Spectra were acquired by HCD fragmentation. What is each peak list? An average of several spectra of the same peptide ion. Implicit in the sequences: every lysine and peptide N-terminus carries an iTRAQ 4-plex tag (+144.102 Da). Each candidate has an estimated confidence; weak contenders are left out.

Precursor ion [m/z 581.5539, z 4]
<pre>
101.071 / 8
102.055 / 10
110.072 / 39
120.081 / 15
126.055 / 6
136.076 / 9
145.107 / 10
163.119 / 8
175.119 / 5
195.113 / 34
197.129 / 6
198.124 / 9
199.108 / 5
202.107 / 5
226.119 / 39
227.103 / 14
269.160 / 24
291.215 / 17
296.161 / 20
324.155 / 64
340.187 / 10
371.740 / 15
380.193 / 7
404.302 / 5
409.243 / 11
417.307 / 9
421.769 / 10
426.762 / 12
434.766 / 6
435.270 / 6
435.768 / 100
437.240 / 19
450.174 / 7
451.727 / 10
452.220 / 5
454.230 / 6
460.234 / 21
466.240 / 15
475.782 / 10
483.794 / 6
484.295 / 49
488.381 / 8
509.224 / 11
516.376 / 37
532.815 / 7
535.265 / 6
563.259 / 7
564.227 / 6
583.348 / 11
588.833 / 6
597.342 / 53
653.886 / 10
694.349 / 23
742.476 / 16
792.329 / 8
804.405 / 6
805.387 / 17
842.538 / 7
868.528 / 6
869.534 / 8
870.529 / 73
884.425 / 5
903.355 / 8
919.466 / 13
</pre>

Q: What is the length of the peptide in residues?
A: It contains 17 residues.

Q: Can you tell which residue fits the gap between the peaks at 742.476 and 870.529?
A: The spacing of 128.053 matches glutamine (Q), whose residue mass is 128.059.

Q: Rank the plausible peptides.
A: KVPEQPPELPQLDS[Phospho]QHL
ID confidence: firm, 99%
Other candidates: none

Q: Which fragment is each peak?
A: Q immonium 101.071, E immonium 102.055, H immonium 110.072, whole tag 145.107, internal PP 195.113, internal VP 197.129, internal QP-CO 198.124, internal PE-CO 199.108, internal QP 226.119, internal PE 227.103, y2 269.160, internal PPE 324.155, internal PEL 340.187, b4^2 371.740, y3-NH3 380.193, b1 417.307, b5-H2O^2 426.762, b5^2 435.768, internal PPEL 437.240, internal PEQP 452.220, internal VPEQ 454.230, y8-H3PO4^2 460.234, y4-H3PO4 466.240, b6-NH3^2 475.782, b6^2 484.295, a2 488.381, y8^2 509.224, b2 516.376, b7^2 532.815, b8-NH3^2 588.833, b8^2 597.342, b9^2 653.886, y6-H3PO4 694.349, b4 742.476, y6 792.329, a5 842.538, b5 870.529, y7-NH3 903.355, y8-H3PO4 919.466

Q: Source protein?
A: Nucleobindin-1 (Nucb1, Q02819), residues 443 to 459.

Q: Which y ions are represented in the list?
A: y2, y6 and y8.

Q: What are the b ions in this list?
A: b1, b2, b4, b5, b6, b7, b8 and b9.

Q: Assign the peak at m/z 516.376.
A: The peak at m/z 516.376 is assigned to b2, which represents the first 2 residues (KV), charge 1+.